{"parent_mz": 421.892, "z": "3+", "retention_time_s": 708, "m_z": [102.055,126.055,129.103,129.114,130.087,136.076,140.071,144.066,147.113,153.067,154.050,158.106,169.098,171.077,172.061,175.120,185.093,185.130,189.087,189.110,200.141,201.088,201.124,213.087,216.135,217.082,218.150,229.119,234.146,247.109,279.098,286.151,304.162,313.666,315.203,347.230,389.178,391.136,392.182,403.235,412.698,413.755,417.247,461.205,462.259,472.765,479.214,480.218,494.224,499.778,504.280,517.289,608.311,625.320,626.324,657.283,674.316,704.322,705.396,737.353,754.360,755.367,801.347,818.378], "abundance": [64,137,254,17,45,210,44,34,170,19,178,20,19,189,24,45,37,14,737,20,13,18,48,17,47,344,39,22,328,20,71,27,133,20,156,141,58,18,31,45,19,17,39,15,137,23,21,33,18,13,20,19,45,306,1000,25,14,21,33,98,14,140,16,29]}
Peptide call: ETAEKYNIPAK
ID confidence: 0.99
Elemental formula: C56H90N14O19 | Bond coverage: 6 of 10 | From protein: Glutamate-1-semialdehyde 2,1-aminomutase (hemL, Q6M0P5) | Position in protein: 339-349 | Precursor neutral mass: 1262.654 Da | Order not fixed by the main ion series: E1-T2, A3-E4, Y6-I8
Peak labels: a1 at 102.055; y1-H2O at 129.103; y1-NH3 at 130.087; imm(Y) at 136.076; y1 at 147.113; y3 2+ at 158.106; y2-H2O at 200.141; y2-NH3 at 201.124; b2-H2O at 213.087; y2 at 218.150; y3 at 315.203; y7 2+ at 417.247; y8-H2O 2+ at 472.765; y9 2+ at 517.289; b6-H2O at 704.322; y6 at 705.396; b7-H2O at 818.378
Apparently also in the isolation window: SEYDISK, 2+, precursor 421.20. Ions: b2 at 217.082; y2 at 234.146; y3 at 347.230; y4 at 462.259; y5 at 625.320; y6 at 754.360

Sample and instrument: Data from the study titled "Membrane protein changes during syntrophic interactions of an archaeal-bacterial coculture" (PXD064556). Organisms in this study: Nitratidesulfovibrio vulgaris str. Hildenborough and Methanococcus maripaludis S2. Conditions of this sample: treatment: monoculture; material: whole cells; medium: CCMA medium, anaerobic, 37 °C; time: stationary phase. The digestion used trypsin. Precursors were fragmented using HCD; instrument: Orbitrap Exploris 480.